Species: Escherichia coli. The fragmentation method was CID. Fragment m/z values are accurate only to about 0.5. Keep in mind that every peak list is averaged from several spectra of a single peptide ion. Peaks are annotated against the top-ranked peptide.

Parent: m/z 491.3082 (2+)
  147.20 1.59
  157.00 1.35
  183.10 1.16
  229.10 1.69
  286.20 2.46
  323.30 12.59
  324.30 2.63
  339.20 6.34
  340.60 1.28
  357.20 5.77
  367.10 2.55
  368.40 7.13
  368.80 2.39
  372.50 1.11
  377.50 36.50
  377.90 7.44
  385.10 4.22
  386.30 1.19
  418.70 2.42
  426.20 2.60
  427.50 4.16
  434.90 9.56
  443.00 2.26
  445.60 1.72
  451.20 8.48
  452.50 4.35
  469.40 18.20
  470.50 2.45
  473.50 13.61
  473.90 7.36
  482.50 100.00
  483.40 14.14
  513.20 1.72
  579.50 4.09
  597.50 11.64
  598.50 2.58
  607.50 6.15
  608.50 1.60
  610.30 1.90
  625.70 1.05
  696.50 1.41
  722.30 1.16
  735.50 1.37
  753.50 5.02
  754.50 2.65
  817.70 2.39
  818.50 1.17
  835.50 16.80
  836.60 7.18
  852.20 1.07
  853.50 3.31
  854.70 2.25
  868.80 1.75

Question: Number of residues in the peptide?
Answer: It has 9 residues.

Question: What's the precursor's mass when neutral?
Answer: 980.602 Da, obtained as 2 × (m/z − 1.00728).

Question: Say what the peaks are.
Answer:
* 469.40 = y4
* 597.50 = y5
* 753.50 = y7
* 377.50 = y7^2
* 434.90 = y8^2
* 286.20 = b3
* 385.10 = b4
* 835.50 = b8
* 367.10 = b4-H2O
* 357.20 = a4
* 482.50 = parent-H2O^2
* 386.30 = b4 13C
* 470.50 = y4 13C
* 598.50 = y5 13C
* 754.50 = y7 13C
* 836.60 = b8 13C

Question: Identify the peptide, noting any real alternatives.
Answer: LDGVKPPKK
Certainty: 99%
Could also be: none found

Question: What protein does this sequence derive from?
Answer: Pyruvate formate-lyase 1-activating enzyme (pflA, P0A9N4), residues 219 to 227.

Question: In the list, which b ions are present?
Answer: b3, b4 and b8.

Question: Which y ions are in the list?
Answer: y4, y5, y7 and y8.

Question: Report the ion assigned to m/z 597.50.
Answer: m/z 597.50 represents y5, namely the last 5 residues (KPPKK), charge 1+.